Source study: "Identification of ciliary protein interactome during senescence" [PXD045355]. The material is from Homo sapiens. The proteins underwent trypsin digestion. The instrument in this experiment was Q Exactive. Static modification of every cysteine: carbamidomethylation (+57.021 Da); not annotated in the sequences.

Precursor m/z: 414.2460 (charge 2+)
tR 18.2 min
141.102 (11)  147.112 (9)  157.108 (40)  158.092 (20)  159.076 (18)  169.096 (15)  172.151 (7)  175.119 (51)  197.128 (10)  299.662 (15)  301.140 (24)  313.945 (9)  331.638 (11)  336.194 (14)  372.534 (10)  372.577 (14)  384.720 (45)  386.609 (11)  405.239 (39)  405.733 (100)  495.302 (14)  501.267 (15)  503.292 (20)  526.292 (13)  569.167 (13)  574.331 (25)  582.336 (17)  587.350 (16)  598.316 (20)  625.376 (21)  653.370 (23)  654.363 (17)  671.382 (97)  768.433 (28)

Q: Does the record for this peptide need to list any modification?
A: Negative.

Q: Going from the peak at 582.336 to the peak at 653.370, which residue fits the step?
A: With a residue mass of 71.037, alanine (A) matches the gap of 71.034.

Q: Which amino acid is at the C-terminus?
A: Arginine (R).

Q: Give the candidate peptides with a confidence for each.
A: RPAVASAR (90%)

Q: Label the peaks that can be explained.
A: 141.102 = PA-CO internal | 157.108 = y1-H2O | 158.092 = y1-NH3 | 159.076 = AS internal | 169.096 = PA internal | 175.119 = y1 | 336.194 = y7++ | 405.239 = parent-H2O++ | 405.733 = parent-NH3++ | 495.302 = b5 | 503.292 = y5 | 574.331 = y6 | 582.336 = b6 | 625.376 = a7 | 653.370 = b7 | 671.382 = y7

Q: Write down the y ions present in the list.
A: y1, y5, y6 and y7.

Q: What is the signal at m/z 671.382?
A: m/z 671.382 is assigned as y7, that is, the last 7 residues (PAVASAR), charge 1+.

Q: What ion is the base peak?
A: The ion at m/z 405.733 is parent-NH3++, corresponding to the whole peptide after loss of ammonia.